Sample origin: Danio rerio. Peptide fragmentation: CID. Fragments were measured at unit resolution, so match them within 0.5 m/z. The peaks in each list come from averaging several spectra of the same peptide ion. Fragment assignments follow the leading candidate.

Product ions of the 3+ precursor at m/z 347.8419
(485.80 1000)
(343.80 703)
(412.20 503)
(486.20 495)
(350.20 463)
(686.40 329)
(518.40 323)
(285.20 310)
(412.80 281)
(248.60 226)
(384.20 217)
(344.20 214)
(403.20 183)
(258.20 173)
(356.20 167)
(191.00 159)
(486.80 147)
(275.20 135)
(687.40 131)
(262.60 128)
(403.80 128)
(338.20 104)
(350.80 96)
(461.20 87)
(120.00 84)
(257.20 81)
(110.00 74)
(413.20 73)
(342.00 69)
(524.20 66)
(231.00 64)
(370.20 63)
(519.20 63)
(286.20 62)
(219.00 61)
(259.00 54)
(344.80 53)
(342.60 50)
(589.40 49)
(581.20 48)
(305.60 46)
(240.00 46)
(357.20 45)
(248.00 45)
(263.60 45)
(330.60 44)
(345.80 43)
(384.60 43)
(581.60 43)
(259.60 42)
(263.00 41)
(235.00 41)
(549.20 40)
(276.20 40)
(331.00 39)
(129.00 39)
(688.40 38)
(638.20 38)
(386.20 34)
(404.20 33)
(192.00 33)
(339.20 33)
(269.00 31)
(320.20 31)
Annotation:
y2 +QK	275.20
y4 +GE	461.20
y5 +G	518.40
y6 +A	589.40
y7 +P	686.40
y7++	343.80
y8++ +H	412.20
y9++ +F	485.80
b3 +AFH	356.20
b5 +PA	524.20
b5++	262.60
b8++ +GGE	384.20
y2-H2O	257.20
y2-NH3	258.20
y3-H2O	386.20
y8-H2O++	403.20
b3-H2O	338.20
imm F	120.00
b3 iso1	357.20
y7 iso1	687.40
Peptide candidates: {"AFHPAGGEQK": "99%"}
Backbone bonds with an ion: 7 of 9; Protein match: PDZ and LIM domain protein 7 (pdlim7, Q6P7E4); Protein's organism: Danio rerio; Residues the ladder does not order: G7-E8, Q9-K10